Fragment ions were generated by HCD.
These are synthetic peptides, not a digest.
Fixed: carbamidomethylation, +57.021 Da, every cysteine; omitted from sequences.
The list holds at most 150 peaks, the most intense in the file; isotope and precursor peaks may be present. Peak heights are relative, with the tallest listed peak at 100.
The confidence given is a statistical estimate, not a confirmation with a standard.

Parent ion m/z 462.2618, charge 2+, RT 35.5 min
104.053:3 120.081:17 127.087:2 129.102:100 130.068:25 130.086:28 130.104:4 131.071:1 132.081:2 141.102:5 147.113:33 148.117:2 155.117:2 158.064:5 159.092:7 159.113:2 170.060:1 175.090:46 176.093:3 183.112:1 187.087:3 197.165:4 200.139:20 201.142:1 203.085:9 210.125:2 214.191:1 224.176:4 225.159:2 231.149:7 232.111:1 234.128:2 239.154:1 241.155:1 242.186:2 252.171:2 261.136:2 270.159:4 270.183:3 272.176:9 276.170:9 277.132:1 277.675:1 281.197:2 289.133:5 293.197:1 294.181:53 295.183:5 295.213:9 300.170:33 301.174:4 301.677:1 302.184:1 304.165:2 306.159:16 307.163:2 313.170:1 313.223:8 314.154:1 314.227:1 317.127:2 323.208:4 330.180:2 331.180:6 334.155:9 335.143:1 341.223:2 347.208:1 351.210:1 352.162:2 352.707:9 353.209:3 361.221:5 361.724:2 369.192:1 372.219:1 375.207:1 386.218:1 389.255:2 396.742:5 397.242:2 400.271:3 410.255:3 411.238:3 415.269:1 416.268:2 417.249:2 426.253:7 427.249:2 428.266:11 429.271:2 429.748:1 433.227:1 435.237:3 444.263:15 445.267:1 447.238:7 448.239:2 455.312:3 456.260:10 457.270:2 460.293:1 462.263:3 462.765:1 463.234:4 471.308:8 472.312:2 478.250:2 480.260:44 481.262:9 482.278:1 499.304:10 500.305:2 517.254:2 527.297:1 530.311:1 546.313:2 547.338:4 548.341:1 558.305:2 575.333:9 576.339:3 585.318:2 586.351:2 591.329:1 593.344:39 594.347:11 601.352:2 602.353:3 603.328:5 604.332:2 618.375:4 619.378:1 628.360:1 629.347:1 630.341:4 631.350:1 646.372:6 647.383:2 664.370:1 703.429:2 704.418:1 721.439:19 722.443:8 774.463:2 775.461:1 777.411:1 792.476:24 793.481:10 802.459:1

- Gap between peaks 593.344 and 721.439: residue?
  The spacing of 128.095 matches lysine (K), whose residue mass is 128.095.

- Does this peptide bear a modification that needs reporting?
  Nope.

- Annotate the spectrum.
  imm(M): 104.053
imm(F): 120.081
y1-H2O: 129.102
y1-NH3: 130.086
y1-H2O isotope: 130.104
y1: 147.113
y1 isotope: 148.117
imm(W): 159.092
a2: 175.090
a2 isotope: 176.093
int. AK: 200.139
int. AK isotope: 201.142
b2: 203.085
int. KL-CO: 214.191
int. KL: 242.186
int. LW-CO: 272.176
y2-H2O: 276.170
y2: 294.181
y2 isotope: 295.183
int. LW: 300.170
int. LW isotope: 301.174
int. WF-CO: 306.159
int. WF-CO isotope: 307.163
b3-H2O: 313.170
int. AKL: 313.223
b3-NH3: 314.154
int. AKL isotope: 314.227
b3: 331.180
int. WF: 334.155
y5-NH3++: 352.707
y5-NH3++ isotope: 353.209
y5++: 361.221
y5++ isotope: 361.724
y6++: 396.742
y6++ isotope: 397.242
a4: 416.268
b4-H2O: 426.253
int. KLW: 428.266
int. KLW isotope: 429.271
b4: 444.263
b4 isotope: 445.267
int. LWF: 447.238
int. LWF isotope: 448.239
parent++: 462.263
parent++ isotope: 462.765
y3: 480.260
y3 isotope: 481.262
int. AKLW: 499.304
int. AKLW isotope: 500.305
y4-H2O: 575.333
y4-H2O isotope: 576.339
y4: 593.344
y4 isotope: 594.347
b5: 630.341
b5 isotope: 631.350
y5-NH3: 704.418
y5: 721.439
y5 isotope: 722.443
b6: 777.411
y6: 792.476
y6 isotope: 793.481

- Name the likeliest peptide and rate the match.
  MAKLWFK (almost certain)

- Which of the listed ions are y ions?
  y1, y2, y3, y4, y5 and y6.

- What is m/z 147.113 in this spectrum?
  The peak at m/z 147.113 is y1: the last residue (K), charge 1+.

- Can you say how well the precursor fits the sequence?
  Compared with the calculated m/z (462.2622), the error amounts to -0.9 ppm.

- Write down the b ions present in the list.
  b2, b3, b4, b5 and b6.